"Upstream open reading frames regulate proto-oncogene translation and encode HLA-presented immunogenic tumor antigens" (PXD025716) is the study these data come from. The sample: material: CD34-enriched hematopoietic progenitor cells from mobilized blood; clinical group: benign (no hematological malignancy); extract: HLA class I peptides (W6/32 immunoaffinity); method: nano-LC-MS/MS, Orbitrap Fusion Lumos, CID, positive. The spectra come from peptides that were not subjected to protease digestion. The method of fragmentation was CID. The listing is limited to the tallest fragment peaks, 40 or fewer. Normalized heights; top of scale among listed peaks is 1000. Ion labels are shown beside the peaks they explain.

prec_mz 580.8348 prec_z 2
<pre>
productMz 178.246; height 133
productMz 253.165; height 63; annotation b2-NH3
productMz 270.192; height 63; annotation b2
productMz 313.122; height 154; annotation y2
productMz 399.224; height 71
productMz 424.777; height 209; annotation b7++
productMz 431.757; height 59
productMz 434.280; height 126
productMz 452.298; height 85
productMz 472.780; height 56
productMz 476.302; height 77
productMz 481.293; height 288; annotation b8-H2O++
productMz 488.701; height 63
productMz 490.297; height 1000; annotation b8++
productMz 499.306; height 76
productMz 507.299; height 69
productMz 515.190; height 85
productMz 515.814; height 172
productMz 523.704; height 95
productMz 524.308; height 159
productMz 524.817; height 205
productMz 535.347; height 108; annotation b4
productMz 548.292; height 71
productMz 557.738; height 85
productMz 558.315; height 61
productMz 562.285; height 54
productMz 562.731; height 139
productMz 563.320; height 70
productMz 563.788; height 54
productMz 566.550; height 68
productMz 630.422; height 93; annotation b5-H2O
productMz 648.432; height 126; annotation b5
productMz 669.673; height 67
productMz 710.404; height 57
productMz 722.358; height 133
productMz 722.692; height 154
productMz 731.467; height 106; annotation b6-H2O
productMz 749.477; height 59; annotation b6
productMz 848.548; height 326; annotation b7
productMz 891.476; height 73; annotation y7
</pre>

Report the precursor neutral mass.
Multiplying (m/z − 1.00728) by 2 gives a neutral mass of 1159.655 Da.

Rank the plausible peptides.
LRHKLTVMY, firm

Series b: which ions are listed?
b2, b4, b5, b6, b7 and b8.

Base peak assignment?
Ion b8++ is the peak at m/z 490.297: the first 8 residues (LRHKLTVM), charge 2+.